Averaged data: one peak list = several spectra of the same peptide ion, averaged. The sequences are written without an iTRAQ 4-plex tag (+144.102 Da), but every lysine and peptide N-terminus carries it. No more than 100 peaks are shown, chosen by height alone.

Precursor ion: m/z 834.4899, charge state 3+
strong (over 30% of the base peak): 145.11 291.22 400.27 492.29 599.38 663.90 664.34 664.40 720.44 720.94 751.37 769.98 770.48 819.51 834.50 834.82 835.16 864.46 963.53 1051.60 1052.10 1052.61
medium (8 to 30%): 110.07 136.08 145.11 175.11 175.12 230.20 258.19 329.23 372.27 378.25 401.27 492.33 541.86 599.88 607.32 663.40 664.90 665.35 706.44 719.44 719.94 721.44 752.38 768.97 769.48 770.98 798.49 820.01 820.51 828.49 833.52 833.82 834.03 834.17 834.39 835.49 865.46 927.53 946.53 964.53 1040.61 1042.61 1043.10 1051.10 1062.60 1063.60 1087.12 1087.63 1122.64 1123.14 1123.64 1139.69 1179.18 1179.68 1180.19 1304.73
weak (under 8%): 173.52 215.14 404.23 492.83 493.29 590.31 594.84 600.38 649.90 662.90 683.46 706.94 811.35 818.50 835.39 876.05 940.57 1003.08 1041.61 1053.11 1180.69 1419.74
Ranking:
#1 IAAPLTKVDEIVVLSGDNSK (prob. 0.99)
PTMs: only the fixed ones | Molecular formula: C103[13C]9H193N26[15N]3O34 | Bond coverage: 18 of 19 | Residues whose order the peaks leave open: T6-K7
Peak annotations: 145.11 is whole tag; 215.14 is int(LT); 230.20 is a1; 258.19 is b1; 291.22 is y1; 329.23 is b2; 372.27 is a3; 378.25 is y2; 400.27 is b3; 401.27 is b3 iso1; 492.29 is y3; 492.33 is b7++; 492.83 is b7++ iso1; 493.29 is y3 iso1; 541.86 is b8++; 599.38 is b9++; 599.88 is b9++ iso1; 600.38 is b9++ iso2; 607.32 is y4; 663.90 is b10++; 664.34 is y5; 664.40 is b10++ iso1; 664.90 is b10++ iso2; 665.35 is y5 iso1; 683.46 is int(PLTKV); 720.44 is b11++; 720.94 is b11++ iso1; 721.44 is b11++ iso2; 751.37 is y6; 752.38 is y6 iso1; 769.98 is b12++; 770.48 is b12++ iso1; 770.98 is b12++ iso2; 798.49 is int(PLTKVD); 819.51 is b13++; 820.01 is b13++ iso1; 820.51 is b13++ iso2; 828.49 is prec-H2O+++; 834.50 is prec+++; 834.82 is prec+++ iso1; 835.16 is prec+++ iso2; 835.49 is prec+++ iso3; 864.46 is y7; 865.46 is y7 iso1; 876.05 is b14++; 946.53 is y15++; 963.53 is y8; 964.53 is y8 iso1; 1003.08 is y16++; 1043.10 is y17-NH3++; 1051.60 is y17++; 1052.10 is y17++ iso1; 1052.61 is y17++ iso2; 1053.11 is y17++ iso3; 1062.60 is y9; 1063.60 is y9 iso1; 1087.12 is y18++; 1087.63 is y18++ iso1; 1122.64 is y19++; 1123.14 is y19++ iso1; 1123.64 is y19++ iso2; 1304.73 is y11; 1419.74 is y12

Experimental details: Source organism: Plasmodium falciparum. Fragmentation | HCD.